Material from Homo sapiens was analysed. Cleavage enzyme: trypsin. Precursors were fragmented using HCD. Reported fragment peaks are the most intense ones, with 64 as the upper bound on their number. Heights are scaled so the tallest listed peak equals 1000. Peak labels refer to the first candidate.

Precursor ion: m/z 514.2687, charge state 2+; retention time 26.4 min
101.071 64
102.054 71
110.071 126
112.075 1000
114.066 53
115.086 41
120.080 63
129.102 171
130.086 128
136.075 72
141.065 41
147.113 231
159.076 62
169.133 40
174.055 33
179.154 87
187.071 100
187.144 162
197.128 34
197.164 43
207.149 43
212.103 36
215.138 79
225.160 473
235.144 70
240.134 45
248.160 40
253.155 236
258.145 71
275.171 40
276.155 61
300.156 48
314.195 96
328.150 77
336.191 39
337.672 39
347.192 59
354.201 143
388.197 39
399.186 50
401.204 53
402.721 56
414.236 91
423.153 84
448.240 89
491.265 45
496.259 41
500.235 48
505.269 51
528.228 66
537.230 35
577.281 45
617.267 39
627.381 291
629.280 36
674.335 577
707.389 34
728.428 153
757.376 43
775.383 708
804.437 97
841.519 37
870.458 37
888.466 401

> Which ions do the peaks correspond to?
immonium E (102.054), a(1) (112.075), y(1)-H2O (129.102), y(1)-NH3 (130.086), y(1) (147.113), internal-IT-CO (187.144), internal-IT-H2O (197.128), internal-IT (215.138), a(2) (225.160), b(2)-H2O (235.144), b(2) (253.155), y(2)-H2O (258.145), y(2) (276.155), internal-TPE (328.150), b(3)-H2O (336.191), y(6)++ (337.672), y(3) (347.192), b(3) (354.201), y(7)++ (388.197), internal-PETA (399.186), y(4) (448.240), internal-PETAE (528.228), y(5) (577.281), y(6) (674.335), y(7)-H2O (757.376), y(7) (775.383), y(8)-H2O (870.458), y(8) (888.466)

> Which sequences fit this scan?
(+42.01)-PITPETAEK
Conf.: 0.99
Next best: none found